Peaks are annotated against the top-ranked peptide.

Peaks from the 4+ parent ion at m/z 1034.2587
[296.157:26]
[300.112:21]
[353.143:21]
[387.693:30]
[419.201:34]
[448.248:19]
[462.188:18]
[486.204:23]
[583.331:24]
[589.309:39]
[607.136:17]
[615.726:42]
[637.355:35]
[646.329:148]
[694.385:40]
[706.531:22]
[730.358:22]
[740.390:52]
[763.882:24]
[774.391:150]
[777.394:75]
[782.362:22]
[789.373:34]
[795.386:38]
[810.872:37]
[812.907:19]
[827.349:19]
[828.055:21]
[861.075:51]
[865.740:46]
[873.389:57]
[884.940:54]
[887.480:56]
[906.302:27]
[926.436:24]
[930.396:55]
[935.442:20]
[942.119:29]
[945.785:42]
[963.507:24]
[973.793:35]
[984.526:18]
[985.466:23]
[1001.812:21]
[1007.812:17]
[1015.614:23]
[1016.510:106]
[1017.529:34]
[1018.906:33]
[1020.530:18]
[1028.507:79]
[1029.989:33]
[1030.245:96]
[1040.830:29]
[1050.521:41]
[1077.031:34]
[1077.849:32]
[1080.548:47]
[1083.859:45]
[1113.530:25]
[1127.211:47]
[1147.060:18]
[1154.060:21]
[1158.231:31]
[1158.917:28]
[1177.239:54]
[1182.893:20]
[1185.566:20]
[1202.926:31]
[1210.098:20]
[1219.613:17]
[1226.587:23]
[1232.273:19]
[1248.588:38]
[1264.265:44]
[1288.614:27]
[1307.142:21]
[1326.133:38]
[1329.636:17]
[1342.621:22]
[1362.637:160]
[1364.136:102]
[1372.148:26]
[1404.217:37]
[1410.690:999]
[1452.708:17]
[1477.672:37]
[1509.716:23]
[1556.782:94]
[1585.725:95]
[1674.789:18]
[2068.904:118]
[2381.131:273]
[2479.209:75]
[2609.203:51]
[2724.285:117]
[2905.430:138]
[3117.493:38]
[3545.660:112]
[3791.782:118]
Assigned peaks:
* 419.20 = y3+
* 589.31 = y5+
* 646.33 = y6+
* 774.39 = y7+
* 387.69 = y7++
* 887.48 = y8+
* 1016.51 = y9+
* 884.94 = y16++
* 973.79 = y27+++
* 1264.27 = y37+++
* 789.37 = b24+++
* 2609.20 = b26+
* 2724.29 = b27+
* 1362.64 = b27++
* 3545.66 = b35+
* 1017.53 = b21-H2O++
* 1029.99 = prec-NH3++++
* 296.16 = int PPT
* 637.36 = int PPTVEL
* 1030.25 = prec-NH3++++ M+1
Sequence: [+42.0106]-AETPGTGAAFGGRRALPPNTSNAEENDPPTVELQGGLM[+15.9949]PR
ID confidence: 0.60
Other possibilities: anything else [0.40]

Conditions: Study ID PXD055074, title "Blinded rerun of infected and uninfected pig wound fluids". Organism: Sus scrofa domesticus. Experimental condition: material: wound fluid from dressing; time: 24 hours post infection (day 1); extract: endogenous peptides (30 kDa filtrate). The sample was digested using trypsin. Acquired on timsTOF HT.